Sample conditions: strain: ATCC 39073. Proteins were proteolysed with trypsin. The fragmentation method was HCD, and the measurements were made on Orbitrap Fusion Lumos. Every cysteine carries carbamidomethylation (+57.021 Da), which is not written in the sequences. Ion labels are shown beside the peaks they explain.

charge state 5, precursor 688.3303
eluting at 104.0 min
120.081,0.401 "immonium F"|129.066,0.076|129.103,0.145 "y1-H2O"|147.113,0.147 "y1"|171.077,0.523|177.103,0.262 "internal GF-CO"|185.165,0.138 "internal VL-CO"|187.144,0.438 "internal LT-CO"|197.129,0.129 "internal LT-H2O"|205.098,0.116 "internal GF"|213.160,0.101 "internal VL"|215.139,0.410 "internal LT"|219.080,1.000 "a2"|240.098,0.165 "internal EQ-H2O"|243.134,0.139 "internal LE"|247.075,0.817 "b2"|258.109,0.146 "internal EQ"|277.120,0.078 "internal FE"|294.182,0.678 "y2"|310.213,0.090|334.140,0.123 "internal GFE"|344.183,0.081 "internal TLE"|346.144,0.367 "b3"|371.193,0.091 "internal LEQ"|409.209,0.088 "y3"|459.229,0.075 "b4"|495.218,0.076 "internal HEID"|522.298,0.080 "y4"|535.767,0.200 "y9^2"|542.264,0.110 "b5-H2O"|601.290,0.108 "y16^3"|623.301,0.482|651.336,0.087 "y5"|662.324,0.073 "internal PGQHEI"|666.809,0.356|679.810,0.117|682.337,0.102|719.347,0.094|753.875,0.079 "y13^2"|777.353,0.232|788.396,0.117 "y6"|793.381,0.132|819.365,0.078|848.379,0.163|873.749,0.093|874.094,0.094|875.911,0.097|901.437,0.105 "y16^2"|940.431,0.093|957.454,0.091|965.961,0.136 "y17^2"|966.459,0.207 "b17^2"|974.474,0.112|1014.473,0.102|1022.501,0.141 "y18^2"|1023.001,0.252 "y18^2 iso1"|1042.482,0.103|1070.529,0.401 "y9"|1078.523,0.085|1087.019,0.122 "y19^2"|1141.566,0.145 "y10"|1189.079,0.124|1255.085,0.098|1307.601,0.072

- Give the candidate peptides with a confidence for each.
  DMVLTLEQMGFEIEASHHEVAPGQHEIDFK 0.99

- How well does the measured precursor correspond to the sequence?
  Theory gives m/z 688.3286; the error is then +2.4 ppm.

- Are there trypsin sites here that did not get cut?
  No missed cleavages.